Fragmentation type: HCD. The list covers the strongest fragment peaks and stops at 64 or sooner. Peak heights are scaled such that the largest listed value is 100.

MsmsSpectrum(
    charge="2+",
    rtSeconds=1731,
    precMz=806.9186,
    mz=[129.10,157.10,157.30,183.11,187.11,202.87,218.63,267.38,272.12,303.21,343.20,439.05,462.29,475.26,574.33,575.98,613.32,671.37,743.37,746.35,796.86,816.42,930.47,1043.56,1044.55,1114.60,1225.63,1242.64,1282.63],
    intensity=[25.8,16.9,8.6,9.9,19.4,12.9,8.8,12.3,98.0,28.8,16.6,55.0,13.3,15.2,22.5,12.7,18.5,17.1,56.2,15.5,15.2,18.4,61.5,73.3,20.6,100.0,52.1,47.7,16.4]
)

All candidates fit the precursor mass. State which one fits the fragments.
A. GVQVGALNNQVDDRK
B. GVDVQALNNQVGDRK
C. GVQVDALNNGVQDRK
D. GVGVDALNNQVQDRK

B, peptide GVDVQALNNQVGDRK. Matched b and y ions stand at 2 for A, 11 for B, 6 for C and 3 for D.

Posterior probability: 99%
Assigned peaks: 303.21 y2, 475.26 y4, 574.33 y5, 816.42 y7, 930.47 y8, 1043.56 y9, 1114.60 y10, 1242.64 y11, 671.37 y12++, 157.10 b2, 272.12 b3, 1225.63 y11-NH3, 613.32 y11-NH3++, 129.10 a2